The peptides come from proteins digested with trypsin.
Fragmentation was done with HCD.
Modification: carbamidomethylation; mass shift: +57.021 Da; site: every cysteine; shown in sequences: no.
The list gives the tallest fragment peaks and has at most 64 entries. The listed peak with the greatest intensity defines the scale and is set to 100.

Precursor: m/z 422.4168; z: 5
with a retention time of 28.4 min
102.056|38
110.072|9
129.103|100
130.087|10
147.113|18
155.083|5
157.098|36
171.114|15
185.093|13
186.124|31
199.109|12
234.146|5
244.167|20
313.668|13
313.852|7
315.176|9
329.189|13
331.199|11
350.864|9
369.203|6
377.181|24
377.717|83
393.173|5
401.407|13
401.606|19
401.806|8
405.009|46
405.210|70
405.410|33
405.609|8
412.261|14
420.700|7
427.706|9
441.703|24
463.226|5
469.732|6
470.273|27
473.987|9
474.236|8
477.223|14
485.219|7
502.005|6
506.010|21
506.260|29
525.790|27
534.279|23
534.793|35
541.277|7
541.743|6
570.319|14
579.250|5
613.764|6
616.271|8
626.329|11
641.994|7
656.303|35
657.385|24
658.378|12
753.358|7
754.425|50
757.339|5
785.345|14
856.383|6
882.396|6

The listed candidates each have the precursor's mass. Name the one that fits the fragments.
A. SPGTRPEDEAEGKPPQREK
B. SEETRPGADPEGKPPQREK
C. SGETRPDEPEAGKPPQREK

Which one? A, SPGTRPEDEAEGKPPQREK.

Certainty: very strong
Explained peaks: 147.113 (y1 +K), 329.189 (y5^2), 754.425 (y6 +P), 377.717 (y6^2), 470.273 (y8^2 +GK), 313.852 (y8^3), 534.793 (y9^2 +E), 570.319 (y10^2 +A), 641.994 (y17^3), 405.009 (y18^5 +P), 185.093 (b2 +SP), 420.700 (b8^2), 485.219 (b9^2 +E), 613.764 (b12^2 +AEG), 129.103 (y1-H2O), 130.087 (y1-NH3), 369.203 (y6-NH3^2), 525.790 (y9-H2O^2), 626.329 (y11-NH3^2), 157.098 (a2), 102.056 (immonium E), 405.210 (y18^5 iso1), 405.410 (y18^5 iso2), 405.609 (y18^5 iso3)